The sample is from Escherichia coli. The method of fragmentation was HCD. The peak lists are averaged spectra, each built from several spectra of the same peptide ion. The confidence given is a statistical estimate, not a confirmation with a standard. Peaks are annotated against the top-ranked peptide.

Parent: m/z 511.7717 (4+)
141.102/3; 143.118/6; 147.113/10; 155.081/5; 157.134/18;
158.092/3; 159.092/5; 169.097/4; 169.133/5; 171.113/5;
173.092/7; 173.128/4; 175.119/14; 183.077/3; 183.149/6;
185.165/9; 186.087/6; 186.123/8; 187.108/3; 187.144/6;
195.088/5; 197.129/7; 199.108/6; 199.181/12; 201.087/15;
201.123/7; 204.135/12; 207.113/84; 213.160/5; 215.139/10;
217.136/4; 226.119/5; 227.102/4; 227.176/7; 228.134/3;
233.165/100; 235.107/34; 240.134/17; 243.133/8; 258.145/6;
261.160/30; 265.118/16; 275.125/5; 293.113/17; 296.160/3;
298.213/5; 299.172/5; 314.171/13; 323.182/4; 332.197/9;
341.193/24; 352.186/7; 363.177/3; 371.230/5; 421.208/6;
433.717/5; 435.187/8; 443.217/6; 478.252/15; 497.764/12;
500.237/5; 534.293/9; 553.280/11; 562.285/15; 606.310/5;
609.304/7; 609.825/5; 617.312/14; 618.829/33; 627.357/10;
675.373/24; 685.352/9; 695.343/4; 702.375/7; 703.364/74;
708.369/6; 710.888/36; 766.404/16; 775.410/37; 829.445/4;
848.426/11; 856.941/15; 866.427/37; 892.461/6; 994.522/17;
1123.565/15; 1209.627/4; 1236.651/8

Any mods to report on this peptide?
None to report.

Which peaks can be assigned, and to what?
147.113  y1
204.135  y2
341.193  y3
478.252  y4
606.310  y5
703.364  y6
352.186  y6 2+
866.427  y7
433.717  y7 2+
994.522  y8
497.764  y8 2+
1123.565  y9
562.285  y9 2+
1236.651  y10
618.829  y10 2+
675.373  y11 2+
710.888  y12 2+
775.410  y13 2+
856.941  y14 2+
892.461  y15 2+
261.160  b2
332.197  b3
695.343  b6
186.123  y2-H2O
187.108  y2-NH3
323.182  y3-H2O
553.280  y9-H2O 2+
609.825  y10-H2O 2+
702.375  y12-NH3 2+
766.404  y13-H2O 2+
848.426  y14-NH3 2+
233.165  a2
173.092  int. EA-CO
183.077  int. EA-H2O
195.088  int. HG
199.181  int. LL-CO
201.087  int. EA
207.113  int. AY-CO
215.139  int. LE-CO
226.119  int. PQ
227.176  int. LL
235.107  int. AY
240.134  int. EK-H2O
243.133  int. LE
258.145  int. EK
265.118  int. YE-CO
275.125  int. HH
293.113  int. YE
296.160  int. EAL-H2O
298.213  int. ALL
314.171  int. EAL
363.177  int. PQH
371.230  int. LEK
421.208  int. EKY
435.187  int. AYEA
500.237  int. PQHH
534.293  int. LEKY

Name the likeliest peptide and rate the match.
FLAYEALLEKYPQHHGK, probability 0.99

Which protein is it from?
Trehalose-6-phosphate synthase (otsA, P31677), residues 274 to 290.

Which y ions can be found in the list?
y1, y2, y3, y4, y5, y6, y7, y8, y9, y10, y11, y12, y13, y14 and y15.